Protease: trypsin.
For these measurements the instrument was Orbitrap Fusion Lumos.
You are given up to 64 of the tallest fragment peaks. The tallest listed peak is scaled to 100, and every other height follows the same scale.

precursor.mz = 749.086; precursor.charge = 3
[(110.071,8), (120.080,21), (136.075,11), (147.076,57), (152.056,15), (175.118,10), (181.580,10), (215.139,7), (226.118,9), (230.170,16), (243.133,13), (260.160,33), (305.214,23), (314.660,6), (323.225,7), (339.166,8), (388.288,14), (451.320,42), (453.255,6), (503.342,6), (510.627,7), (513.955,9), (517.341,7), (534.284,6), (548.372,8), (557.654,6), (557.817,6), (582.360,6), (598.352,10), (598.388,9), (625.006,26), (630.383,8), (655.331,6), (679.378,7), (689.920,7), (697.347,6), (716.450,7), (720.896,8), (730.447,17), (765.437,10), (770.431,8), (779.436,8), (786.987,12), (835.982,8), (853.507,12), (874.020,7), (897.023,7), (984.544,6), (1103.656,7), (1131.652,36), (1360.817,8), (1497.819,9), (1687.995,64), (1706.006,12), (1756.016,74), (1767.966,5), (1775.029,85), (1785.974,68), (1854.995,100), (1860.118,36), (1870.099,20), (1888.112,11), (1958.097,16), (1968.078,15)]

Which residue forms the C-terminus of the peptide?
Q, that is, glutamine.

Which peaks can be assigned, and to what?
147.076 -> y1, 243.133 -> y2-NH3, 260.160 -> y2, 305.214 -> tag ion, 314.660 -> b2++, 517.341 -> b4-H3PO4++, 557.817 -> b4-NH3++, 630.383 -> b6-H3PO4++, 655.331 -> int. PETVID, 679.378 -> b6++, 720.896 -> b7-H2O++, 730.447 -> b8-H3PO4++, 765.437 -> y11-NH3++, 770.431 -> y7-NH3, 779.436 -> b8++, 786.987 -> b9-H3PO4++, 835.982 -> b9++, 984.544 -> b12-H2O++, 1103.656 -> a4, 1131.652 -> b4, 1360.817 -> b7-H3PO4, 1687.995 -> b10-H3PO4, 1767.966 -> b10-H2O, 1775.029 -> b11-H3PO4, 1785.974 -> b10, 1854.995 -> b11-H2O, 1888.112 -> b12-H3PO4, 1968.078 -> b12-H2O

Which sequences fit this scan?
1. (+304.21)-RS(+79.97)AK(+304.21)PETVIDSLLQ | 0.99

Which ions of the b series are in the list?
b2, b4, b6, b8, b9 and b10.